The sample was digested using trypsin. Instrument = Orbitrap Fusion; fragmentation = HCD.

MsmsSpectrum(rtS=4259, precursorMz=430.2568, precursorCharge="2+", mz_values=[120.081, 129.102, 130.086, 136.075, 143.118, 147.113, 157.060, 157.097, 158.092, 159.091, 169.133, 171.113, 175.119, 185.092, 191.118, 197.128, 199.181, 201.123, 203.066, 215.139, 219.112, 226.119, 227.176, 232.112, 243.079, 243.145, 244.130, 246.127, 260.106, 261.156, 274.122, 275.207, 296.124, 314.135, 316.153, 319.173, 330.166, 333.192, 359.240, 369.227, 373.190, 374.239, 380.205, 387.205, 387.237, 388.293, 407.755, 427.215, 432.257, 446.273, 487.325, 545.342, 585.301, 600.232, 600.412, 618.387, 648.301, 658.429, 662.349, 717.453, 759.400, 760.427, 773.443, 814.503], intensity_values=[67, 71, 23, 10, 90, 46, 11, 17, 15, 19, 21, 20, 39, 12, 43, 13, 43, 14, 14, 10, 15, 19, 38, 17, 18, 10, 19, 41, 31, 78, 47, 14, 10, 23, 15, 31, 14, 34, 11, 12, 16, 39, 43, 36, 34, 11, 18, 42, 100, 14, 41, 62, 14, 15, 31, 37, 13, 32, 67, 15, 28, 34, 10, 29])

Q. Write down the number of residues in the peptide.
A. 7 amino acid residues.

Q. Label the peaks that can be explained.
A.
ion	m/z
y1-18	129.102
y1-17	130.086
y1	147.113
a2	232.112
y2-18	243.145
y2-17	244.130
b2	260.106
y2	261.156
b3	373.190
y3	374.239
y4	487.325
y5	600.412

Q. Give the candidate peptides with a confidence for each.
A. VC[+57.0215]LLINK
Probability correct: 0.98
Other contenders: none
Likely co-fragmented peptide: SDLLLSGR [z=2] - y1 175.119, b2 203.066, b3 316.153, y3 319.173, y4 432.257, y5 545.342, y6 658.429